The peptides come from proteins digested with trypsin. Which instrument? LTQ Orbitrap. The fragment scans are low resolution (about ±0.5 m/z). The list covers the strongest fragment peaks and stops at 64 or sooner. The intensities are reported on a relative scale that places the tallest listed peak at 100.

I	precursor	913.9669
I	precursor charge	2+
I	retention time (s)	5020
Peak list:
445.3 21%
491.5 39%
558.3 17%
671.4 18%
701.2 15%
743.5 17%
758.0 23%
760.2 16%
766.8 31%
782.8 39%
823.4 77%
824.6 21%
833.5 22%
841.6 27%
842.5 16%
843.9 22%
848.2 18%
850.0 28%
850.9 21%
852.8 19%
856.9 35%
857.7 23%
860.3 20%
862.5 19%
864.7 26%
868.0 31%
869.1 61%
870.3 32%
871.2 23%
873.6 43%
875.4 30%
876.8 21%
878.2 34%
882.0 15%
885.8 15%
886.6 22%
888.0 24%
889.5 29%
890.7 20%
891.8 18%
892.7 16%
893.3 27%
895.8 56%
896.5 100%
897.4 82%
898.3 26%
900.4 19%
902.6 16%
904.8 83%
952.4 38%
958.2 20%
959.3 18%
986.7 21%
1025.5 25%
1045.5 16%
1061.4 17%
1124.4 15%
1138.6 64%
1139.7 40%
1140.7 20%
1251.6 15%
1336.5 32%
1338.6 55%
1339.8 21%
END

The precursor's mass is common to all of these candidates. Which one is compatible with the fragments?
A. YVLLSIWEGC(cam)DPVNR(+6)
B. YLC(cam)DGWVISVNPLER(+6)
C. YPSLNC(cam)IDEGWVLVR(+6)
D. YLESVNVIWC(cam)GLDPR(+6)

The answer is A.

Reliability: very strong
Annotation:
- 491.5: y4
- 558.3: b5-H2O
- 671.4: b6-H2O
- 782.8: y13++
- 823.4: y7
- 824.6: y7 13C
- 875.4: b7
- 904.8: p-H2O++
- 952.4: y8
- 986.7: b8-H2O
- 1061.4: b9
- 1138.6: y9
- 1139.7: y9 13C
- 1251.6: y10
- 1336.5: b11
- 1338.6: y11
- 1339.8: y11 13C